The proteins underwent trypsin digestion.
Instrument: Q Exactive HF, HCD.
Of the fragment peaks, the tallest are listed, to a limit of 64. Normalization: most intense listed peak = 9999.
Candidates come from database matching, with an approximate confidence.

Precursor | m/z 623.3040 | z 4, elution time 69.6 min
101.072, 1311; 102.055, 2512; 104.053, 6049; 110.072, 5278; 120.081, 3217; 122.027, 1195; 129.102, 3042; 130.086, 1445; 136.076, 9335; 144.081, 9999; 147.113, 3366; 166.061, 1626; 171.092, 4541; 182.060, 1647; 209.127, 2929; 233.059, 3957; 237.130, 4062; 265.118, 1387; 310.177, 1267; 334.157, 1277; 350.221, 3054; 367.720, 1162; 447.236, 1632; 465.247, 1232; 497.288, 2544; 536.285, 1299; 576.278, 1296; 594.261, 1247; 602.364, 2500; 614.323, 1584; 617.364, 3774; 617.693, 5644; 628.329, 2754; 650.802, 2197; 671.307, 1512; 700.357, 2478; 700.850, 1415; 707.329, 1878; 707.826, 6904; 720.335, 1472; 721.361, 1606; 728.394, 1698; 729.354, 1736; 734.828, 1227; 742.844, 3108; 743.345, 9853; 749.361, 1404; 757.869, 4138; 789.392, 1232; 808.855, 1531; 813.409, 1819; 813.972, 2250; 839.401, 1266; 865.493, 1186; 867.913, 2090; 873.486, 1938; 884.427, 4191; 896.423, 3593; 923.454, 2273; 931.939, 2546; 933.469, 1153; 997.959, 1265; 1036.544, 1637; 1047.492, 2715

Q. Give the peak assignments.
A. 147.113 (y1+ +K), 310.177 (y2+ +Y), 447.236 (y3+ +H), 576.278 (y4+ +E), 789.392 (y6+ +NV), 700.357 (y11++), 757.869 (y12++ +D), 839.401 (y13++ +Y), 867.913 (y14++ +G), 896.423 (y15++ +G), 931.939 (y16++ +A), 350.221 (b3+ +VHL), 497.288 (b4+ +F), 628.329 (b5+ +M), 813.409 (b8+ +AGG), 129.102 (y1-H2O+), 130.086 (y1-NH3+), 749.361 (y12-NH3++), 729.354 (b13-H2O++), 102.055 (immonium E), 104.053 (immonium M), 110.072 (immonium H), 120.081 (immonium F), 136.076 (immonium Y)

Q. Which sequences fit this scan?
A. {"VHLFMAGGYDDRIPENVEHYK": "confident"}

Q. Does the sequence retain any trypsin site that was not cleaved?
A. 1; cleavage was missed after R12.

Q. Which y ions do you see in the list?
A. y1, y2, y3, y4, y6, y11, y12, y13, y14, y15 and y16.